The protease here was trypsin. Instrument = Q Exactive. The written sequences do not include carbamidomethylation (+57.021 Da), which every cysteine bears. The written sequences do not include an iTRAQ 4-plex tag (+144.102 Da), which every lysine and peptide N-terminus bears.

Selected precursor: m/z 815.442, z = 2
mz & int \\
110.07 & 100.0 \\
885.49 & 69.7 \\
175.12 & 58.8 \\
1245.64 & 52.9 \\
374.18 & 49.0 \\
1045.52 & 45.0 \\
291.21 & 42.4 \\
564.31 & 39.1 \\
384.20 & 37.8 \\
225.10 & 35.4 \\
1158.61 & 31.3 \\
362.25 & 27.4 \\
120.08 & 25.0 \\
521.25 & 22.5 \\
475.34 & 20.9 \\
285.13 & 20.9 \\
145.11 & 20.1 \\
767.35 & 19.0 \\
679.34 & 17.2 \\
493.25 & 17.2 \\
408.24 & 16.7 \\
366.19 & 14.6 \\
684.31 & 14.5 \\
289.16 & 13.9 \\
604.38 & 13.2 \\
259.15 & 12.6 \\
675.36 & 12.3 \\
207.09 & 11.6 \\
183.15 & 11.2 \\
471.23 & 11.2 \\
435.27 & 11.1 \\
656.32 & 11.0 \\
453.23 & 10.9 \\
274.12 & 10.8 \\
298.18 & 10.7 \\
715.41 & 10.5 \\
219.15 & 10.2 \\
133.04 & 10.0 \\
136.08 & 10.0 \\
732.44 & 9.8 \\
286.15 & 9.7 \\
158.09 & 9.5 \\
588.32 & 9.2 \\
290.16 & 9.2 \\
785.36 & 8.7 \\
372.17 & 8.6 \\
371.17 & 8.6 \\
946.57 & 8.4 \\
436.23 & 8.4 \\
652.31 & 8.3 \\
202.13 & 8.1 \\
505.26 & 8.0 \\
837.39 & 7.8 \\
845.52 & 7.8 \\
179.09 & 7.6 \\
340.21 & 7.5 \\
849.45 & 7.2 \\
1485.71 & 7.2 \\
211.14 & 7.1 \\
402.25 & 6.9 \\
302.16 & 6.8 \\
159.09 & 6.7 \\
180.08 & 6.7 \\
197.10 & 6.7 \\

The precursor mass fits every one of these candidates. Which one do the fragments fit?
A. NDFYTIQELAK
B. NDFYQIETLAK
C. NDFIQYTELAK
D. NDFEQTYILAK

Candidate A: NDFYTIQELAK. Matched b and y ions stand at 12 for A, 8 for B, 7 for C and 6 for D.

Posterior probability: 0.99
Identified fragments: F immonium (120.08); Y immonium (136.08); intact tag (145.11); b1 (259.15); y1 (291.21); y2 (362.25); b2 (374.18); y3 (475.34); a3 (493.25); b3 (521.25); y4 (604.38); a4 (656.32); b4 (684.31); y5-NH3 (715.41); y5 (732.44); b5-H2O (767.35); b5 (785.36); y6 (845.52); y7 (946.57)